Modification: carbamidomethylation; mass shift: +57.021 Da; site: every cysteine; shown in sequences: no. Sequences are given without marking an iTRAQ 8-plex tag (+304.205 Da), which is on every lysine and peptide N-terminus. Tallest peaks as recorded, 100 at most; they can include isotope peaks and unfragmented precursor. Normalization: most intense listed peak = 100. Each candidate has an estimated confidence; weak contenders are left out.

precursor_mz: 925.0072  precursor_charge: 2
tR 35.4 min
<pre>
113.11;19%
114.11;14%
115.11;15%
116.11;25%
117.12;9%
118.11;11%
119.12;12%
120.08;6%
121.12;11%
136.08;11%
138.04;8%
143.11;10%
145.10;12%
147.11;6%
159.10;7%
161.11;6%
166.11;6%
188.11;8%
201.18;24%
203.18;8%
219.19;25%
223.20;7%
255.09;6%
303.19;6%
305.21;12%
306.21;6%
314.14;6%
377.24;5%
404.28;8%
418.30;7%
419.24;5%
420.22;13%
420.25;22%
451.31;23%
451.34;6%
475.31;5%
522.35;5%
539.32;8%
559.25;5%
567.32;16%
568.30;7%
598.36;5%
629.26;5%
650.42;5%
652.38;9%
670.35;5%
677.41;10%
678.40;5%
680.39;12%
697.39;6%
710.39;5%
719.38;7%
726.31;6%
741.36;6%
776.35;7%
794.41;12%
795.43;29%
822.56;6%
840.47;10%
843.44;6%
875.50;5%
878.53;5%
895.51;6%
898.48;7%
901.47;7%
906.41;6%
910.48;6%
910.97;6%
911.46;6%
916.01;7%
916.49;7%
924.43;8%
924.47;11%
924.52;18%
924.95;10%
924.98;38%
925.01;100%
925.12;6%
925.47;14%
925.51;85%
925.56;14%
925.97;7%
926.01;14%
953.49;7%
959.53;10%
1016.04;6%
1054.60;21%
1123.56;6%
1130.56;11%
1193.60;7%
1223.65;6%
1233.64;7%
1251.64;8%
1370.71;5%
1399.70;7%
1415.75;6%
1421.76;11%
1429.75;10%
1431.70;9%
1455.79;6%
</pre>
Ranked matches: {"DFLDGTGLQFK": "95%"}
Modifications: only the fixed ones; Calculated monoisotopic mass: 1848.0243 Da; Precursor mass error: -13.2 ppm; Bonds covered: 6 of 10; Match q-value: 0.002; Order not fixed by the main ion series: D1-F2, G5-T6, G7-Q9
Peaks accounted for: 451.31: y1; 1054.60: y7; 567.32: b2; 680.39: b3; 795.43: b4; 953.49: b6; 1251.64: b9; 1233.64: b9-H2O; 539.32: a2; 652.38: a3; 1223.65: a9; 916.01: prec-H2O 2+; 916.49: prec-NH3 2+; 925.01: prec 2+; 305.21: intact tag; 113.11: reporter ion; 114.11: reporter ion; 115.11: reporter ion; 116.11: reporter ion; 117.12: reporter ion; 118.11: reporter ion; 119.12: reporter ion; 306.21: intact tag isotope; 925.51: prec 2+ isotope; 926.01: prec 2+ 2nd isotope

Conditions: Organism of origin: Arachis hypogaea. Conditions of this sample: run type: fraction series; material: shell; extract: high-pH reversed-phase peptide fraction; itraq channels: mixed treatment conditions. Digestion: trypsin. Acquisition instrument: TripleTOF 5600.